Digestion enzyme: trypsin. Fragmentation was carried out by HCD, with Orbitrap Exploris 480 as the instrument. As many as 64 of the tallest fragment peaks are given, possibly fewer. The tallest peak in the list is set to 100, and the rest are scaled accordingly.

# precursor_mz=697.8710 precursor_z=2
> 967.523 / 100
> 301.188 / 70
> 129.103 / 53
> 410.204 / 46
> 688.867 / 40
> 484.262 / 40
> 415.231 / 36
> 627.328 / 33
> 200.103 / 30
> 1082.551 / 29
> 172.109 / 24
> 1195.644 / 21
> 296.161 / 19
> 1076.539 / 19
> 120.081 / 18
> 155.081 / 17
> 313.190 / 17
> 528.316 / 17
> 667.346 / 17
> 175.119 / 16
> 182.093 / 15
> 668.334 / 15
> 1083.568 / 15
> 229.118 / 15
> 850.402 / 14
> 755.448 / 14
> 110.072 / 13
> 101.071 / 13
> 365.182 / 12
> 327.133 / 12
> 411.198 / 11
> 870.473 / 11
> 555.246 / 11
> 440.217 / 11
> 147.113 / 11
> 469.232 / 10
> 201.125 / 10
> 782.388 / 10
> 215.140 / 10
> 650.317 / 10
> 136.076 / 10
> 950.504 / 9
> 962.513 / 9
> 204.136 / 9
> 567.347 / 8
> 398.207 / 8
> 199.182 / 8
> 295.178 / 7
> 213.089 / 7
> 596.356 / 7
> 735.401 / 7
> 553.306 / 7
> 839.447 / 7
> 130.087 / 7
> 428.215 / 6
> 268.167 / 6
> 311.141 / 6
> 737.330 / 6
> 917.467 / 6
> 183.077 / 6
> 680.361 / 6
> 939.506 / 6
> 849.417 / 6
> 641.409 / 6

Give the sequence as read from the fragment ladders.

The precursor at m/z 697.8710 with charge 2+ has a neutral mass of 1393.727 Da.

For the y series, read from the C-terminus and start from water plus a proton (19.018):
y1 147.113: +128.095 = K
y2 204.136: +57.023 = G
y3 301.188: +97.052 = P
y4 415.231: +114.043 = N
y5 528.316: +113.085 = L/I
y7 755.448: +227.132 = possibly A + R, or L/I + N, or Q + V (order not shown)
y8 870.473: +115.025 = D
y9 967.523: +97.050 = P
y10 1082.551: +115.028 = D
y11 1195.644: +113.093 = L/I
Spacing between the final y ion and MH+: 199.09 = possibly A + Q (order not shown)

From the N-terminus, the b series, with one proton (1.007) as its origin:
b2 200.103: +199.096 = possibly A + Q (order not shown)
b3 313.190: +113.087 = L/I
b4 428.215: +115.025 = D

So far the sequence reads [gap 199.096]LDPD[gap 227.132]LNPGK, with masses in place of the unread parts. L is written for L/I.

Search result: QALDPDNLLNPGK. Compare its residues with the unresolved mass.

199.096 = QA (calculated 199.096)
227.132 = NL (calculated 227.127)
Peptide mass: 1393.720 Da (calculated).

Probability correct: 0.99
Annotation:
- y1, 147.113
- y2, 204.136
- y3, 301.188
- y4, 415.231
- y5, 528.316
- y7, 755.448
- y8, 870.473
- y9, 967.523
- y9++, 484.262
- y10, 1082.551
- y11, 1195.644
- b2, 200.103
- b3, 313.190
- b4, 428.215
- y1-H2O, 129.103
- y1-NH3, 130.087
- y4-NH3, 398.207
- y9-NH3, 950.504
- b2-H2O, 182.093
- b2-NH3, 183.077
- b3-H2O, 295.178
- b3-NH3, 296.161
- b4-H2O, 410.204
- b8-H2O, 849.417
- b8-NH3, 850.402
- b10-H2O, 1076.539
- a1, 101.071
- a2, 172.109
- precursor-H2O++, 688.867
- PG internal, 155.081
- LD-CO internal, 201.125
- DP internal, 213.089
- LD internal, 229.118
- PDN internal, 327.133
- PDNL internal, 440.217
- PDNLLN internal, 667.346